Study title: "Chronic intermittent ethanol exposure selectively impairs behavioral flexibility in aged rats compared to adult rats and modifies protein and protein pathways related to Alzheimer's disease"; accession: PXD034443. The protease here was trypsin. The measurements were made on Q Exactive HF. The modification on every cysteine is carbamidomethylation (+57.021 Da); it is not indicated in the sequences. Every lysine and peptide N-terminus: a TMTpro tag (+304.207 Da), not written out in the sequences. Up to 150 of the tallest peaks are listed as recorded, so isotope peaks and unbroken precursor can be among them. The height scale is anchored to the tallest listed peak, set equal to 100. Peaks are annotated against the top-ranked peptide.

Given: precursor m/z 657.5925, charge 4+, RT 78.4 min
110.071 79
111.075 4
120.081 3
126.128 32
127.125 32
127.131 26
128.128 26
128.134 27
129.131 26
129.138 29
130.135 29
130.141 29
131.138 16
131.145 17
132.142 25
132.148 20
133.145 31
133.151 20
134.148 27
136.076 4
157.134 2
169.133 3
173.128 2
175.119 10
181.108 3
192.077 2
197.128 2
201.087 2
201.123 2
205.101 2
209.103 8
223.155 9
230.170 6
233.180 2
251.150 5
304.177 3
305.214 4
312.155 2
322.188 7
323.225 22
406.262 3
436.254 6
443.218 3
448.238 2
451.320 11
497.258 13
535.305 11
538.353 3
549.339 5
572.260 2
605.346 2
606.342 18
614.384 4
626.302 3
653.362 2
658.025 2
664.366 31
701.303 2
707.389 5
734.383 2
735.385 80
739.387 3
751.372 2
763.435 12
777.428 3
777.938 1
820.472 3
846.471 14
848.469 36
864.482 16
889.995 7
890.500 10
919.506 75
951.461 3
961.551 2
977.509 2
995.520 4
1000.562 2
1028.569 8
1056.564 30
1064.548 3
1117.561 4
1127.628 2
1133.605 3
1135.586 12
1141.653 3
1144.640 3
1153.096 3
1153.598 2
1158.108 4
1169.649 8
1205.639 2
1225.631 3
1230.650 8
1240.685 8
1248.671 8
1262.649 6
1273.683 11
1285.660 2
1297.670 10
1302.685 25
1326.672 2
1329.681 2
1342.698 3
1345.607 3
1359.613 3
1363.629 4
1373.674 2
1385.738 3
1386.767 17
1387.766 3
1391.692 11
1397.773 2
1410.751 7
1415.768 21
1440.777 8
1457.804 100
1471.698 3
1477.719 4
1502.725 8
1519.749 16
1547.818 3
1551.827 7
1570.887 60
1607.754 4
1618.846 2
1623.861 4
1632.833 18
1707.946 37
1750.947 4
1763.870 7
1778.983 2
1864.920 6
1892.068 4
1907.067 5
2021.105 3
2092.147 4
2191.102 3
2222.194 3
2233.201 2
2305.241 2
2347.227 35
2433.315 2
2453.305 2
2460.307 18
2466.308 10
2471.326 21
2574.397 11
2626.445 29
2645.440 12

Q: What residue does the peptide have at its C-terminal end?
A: R, that is, arginine.

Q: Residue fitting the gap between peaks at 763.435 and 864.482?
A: The gap equals 101.047 and corresponds to threonine (T), which has a residue mass of 101.048.

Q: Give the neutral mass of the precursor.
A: 2626.341 Da, the result of (m/z minus 1.00728) times 4.

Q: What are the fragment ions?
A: {"110.071": "immonium H", "111.075": "immonium H M+1", "126.128": "tag reporter", "127.125": "tag reporter", "127.131": "tag reporter", "128.128": "tag reporter", "128.134": "tag reporter", "129.131": "tag reporter", "129.138": "tag reporter", "130.135": "tag reporter", "130.141": "tag reporter", "131.138": "tag reporter", "131.145": "tag reporter", "132.142": "tag reporter", "132.148": "tag reporter", "133.145": "tag reporter", "133.151": "tag reporter", "134.148": "tag reporter", "175.119": "y1", "305.214": "tag ion", "436.254": "b1", "443.218": "y3", "549.339": "b2", "572.260": "y4", "664.366": "b3", "701.303": "y5", "751.372": "y9-H2O++", "763.435": "b4", "846.471": "b5-H2O", "864.482": "b5", "977.509": "b6-H2O", "995.520": "b6", "1133.605": "y6", "1153.096": "b14-NH3++", "1153.598": "b14-NH3++ M+1", "1262.649": "y7", "1373.674": "y8-H2O", "1391.692": "y8", "1477.719": "b10-NH3", "1502.725": "y9-NH3", "1519.749": "y9", "1632.833": "y10", "1763.870": "y11", "1864.920": "y12"}

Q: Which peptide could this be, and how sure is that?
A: MLDVTMLQEEKEEHMR - 99%